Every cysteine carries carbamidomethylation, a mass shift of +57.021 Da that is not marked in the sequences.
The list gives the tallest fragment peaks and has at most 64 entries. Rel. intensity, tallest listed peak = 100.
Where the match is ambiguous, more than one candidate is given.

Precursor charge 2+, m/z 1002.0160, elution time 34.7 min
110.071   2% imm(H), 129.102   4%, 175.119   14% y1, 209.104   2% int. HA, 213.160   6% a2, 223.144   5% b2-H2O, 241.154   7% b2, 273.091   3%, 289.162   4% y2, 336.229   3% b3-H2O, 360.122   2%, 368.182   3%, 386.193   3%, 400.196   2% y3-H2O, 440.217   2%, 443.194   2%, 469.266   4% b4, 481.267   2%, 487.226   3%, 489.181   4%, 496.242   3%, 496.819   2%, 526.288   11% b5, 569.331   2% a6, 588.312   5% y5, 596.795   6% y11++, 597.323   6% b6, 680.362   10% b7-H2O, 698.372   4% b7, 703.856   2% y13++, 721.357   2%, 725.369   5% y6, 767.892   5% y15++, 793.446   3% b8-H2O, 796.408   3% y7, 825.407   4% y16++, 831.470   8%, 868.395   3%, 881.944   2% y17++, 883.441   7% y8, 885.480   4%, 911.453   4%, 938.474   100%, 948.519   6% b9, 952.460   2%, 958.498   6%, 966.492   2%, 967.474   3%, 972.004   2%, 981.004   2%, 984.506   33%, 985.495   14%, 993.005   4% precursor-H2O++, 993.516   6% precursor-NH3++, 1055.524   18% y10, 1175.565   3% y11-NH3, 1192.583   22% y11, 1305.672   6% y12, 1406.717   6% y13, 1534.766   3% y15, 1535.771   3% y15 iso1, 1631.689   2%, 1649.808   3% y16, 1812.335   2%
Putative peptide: (+26.02)-LTLDGATIHATSAHGLENR - fairly high, 85%
PTMs: an acetaldehyde adduct on the N-terminus
Precursor mass error: -2.9 ppm
Order not shown by the fragments: L1-T2, A10-T11, G15-E17

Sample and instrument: The specimen is from Prevotella intermedia ATCC 25611 = DSM 20706. The digestion used trypsin. Instrument = Orbitrap Fusion Lumos.